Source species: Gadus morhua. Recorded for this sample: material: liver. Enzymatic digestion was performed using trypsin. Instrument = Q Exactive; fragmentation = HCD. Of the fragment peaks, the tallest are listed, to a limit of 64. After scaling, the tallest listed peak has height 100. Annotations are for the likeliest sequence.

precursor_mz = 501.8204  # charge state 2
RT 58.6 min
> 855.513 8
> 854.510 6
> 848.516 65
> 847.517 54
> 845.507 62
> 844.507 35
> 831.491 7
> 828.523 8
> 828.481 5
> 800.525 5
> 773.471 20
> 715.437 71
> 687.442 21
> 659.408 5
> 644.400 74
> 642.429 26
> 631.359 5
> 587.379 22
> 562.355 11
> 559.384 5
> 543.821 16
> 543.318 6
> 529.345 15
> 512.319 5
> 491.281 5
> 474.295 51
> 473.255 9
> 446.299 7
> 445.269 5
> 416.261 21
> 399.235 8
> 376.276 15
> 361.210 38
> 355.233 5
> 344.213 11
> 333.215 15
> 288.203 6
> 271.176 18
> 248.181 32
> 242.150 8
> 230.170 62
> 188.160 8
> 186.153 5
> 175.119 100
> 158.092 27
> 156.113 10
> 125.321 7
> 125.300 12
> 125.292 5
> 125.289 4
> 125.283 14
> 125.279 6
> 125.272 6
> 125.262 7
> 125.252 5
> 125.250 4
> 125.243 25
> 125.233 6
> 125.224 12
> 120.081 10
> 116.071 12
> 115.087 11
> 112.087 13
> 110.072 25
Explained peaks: 112.087 -> imm R-NH3; 158.092 -> y_1-NH3; 175.119 -> y_1; 230.170 -> tag ion; 242.150 -> int(IGA); 271.176 -> y_2-NH3; 288.203 -> y_2; 333.215 -> a_1; 355.233 -> int(LIGA); 361.210 -> b_1; 399.235 -> y_4-NH3; 416.261 -> y_4; 446.299 -> a_2; 474.295 -> b_2; 512.319 -> y_5-NH3; 529.345 -> y_5; 559.384 -> a_3; 587.379 -> b_3; 642.429 -> y_6; 644.400 -> b_4; 687.442 -> a_5; 715.437 -> b_5; 800.525 -> a_6; 828.523 -> b_6
Top candidate: [+229.1629]-MLIGALR
Confidence: very strong, 99%
Could also be: n/a
PTMs: a TMT 6/10/11-plex tag on the N-terminus; Formula: C42[13C]4H84N11[15N]O10S; Calculated monoisotopic mass: 1001.6259 Da; Precursor mass error: +0.4 ppm; Matched intensity: 52%; Cleavages seen: 6 of 6; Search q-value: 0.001; Protein match: Pyruvate carboxylase (pc, A0A8C5FNX4); Location: 799-805; Organism: Gadus morhua; Observed mass: 1001.626 Da; Residues the ladder does not order: none